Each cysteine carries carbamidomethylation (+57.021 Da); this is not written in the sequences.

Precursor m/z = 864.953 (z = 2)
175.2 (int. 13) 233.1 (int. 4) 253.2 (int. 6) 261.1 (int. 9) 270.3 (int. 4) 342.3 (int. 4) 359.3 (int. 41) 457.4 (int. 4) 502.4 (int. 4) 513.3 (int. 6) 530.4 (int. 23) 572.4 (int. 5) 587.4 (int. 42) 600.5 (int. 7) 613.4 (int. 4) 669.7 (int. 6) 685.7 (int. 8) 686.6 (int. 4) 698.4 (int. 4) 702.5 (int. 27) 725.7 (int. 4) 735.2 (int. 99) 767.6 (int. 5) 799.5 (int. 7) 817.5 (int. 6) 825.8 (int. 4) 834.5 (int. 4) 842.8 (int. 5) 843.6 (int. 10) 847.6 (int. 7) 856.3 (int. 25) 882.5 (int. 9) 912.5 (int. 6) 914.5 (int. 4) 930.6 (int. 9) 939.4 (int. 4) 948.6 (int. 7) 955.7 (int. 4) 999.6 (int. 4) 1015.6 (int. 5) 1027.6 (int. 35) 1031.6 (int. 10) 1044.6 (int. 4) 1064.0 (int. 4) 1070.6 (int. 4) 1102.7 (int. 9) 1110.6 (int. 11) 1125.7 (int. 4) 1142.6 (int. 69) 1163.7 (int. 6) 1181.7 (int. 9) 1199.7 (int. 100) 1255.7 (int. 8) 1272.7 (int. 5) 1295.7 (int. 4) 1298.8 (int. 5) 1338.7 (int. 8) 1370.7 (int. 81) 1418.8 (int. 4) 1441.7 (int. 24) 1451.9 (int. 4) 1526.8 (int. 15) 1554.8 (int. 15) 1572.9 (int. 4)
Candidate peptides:
1. MELRPATLDDIDAIR: 99%
Molecular formula: C73H125N21O25S | Calculated mass: 1727.8876 Da | Intensity explained: 81% | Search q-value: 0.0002 | Observed mass: 1727.891 Da | Residues whose order the peaks leave open: M1-E2, L3-R4
Assignments: 175.2 -> y1 | 233.1 -> a2 | 261.1 -> b2 | 270.3 -> y2-H2O | 342.3 -> y3-NH3 | 359.3 -> y3 | 502.4 -> a4 | 513.3 -> b4-NH3 | 530.4 -> b4 | 587.4 -> y5 | 600.5 -> y11²⁺ | 698.4 -> b6 | 702.5 -> y6 | 735.2 -> y13²⁺ | 817.5 -> y7 | 856.3 -> prec-H2O²⁺ | 930.6 -> y8 | 999.6 -> a9 | 1027.6 -> b9 | 1031.6 -> y9 | 1102.7 -> y10 | 1125.7 -> b10-NH3 | 1142.6 -> b10 | 1181.7 -> y11-H2O | 1199.7 -> y11 | 1255.7 -> b11 | 1338.7 -> y12-NH3 | 1370.7 -> b12 | 1441.7 -> b13 | 1451.9 -> y13-NH3 | 1526.8 -> a14 | 1554.8 -> b14

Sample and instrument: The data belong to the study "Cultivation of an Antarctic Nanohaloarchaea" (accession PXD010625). Experimental condition: run type: fraction series; organism: Candidatus Nanohaloarchaeum antarcticus with Halorubrum lacusprofundi (enrichment co-culture); material: cells (whole cell protein extract); extract: SDS-PAGE gel slice, in-gel trypsin digest; fraction: gel slice below 52 kDa. Peptides were generated by digestion with trypsin. Spectra were acquired on Orbitrap Fusion Lumos. Low-resolution MS/MS; allow 0.5 m/z on fragment masses.